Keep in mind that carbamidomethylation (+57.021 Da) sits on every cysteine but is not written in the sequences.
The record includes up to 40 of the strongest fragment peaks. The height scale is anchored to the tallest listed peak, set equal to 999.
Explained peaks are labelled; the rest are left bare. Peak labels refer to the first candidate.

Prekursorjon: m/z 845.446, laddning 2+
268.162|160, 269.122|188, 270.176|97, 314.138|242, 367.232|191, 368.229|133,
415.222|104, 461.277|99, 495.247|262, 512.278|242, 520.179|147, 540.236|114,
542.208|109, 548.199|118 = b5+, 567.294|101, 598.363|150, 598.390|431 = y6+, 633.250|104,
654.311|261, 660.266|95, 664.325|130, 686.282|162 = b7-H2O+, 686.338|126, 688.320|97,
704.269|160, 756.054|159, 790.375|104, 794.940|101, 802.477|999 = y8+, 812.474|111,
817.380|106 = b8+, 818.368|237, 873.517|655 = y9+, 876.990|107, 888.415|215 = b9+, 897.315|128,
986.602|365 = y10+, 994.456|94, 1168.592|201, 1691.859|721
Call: EAMESGVLAGFPVVGVK - 90%
Modifications: none | Molecular formula: C76H124N18O23S | Share of listed intensity explained: 37% | Bond coverage: 5 of 16 | Observed mass: 1688.877 Da | Residues whose order the peaks leave open: E1-S5, G6-V7, G10-F11, P12-K17

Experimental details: The proteins had been digested by trypsin.